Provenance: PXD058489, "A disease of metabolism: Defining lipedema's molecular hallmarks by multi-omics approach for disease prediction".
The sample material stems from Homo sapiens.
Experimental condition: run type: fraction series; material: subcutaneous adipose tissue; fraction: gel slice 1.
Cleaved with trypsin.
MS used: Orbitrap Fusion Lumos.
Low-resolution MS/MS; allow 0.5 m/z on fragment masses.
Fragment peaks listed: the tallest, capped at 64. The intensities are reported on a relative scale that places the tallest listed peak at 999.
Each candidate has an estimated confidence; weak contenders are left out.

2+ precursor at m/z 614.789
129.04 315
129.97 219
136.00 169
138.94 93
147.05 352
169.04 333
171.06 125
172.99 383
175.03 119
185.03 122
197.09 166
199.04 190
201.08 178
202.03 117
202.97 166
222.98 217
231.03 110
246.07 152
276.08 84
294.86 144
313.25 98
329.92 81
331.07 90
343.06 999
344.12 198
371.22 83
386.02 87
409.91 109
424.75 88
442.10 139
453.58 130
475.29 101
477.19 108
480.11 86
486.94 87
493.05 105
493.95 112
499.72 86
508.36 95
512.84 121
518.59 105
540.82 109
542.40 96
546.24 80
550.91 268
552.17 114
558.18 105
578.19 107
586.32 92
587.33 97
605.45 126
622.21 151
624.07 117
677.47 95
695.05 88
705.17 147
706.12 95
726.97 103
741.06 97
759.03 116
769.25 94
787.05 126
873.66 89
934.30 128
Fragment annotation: y1 +K 147.05, y2 +V 246.07, y3 +P 343.06, y4 +V 442.10, y8 934.30, b2 +M[Oxidation]M[Oxidation] 294.86, b5 +SNQ 624.07, b6 +Y 787.05, y1-18 129.04, Y immonium 136.00
Plausible peptides:
1. M[Oxidation]M[Oxidation]SNQYVPVK, confident, 99%
PTMs: oxidation on M1 and oxidation on M2; Bonds covered: 6 of 9; Protein match: Uveal autoantigen with coiled-coil domains and ankyrin repeats (UACA, Q9BZF9); Protein positions: 854-863; Protein's organism: Homo sapiens; Precursor neutral mass: 1227.563 Da; Stretches of unproven order: S3-Q5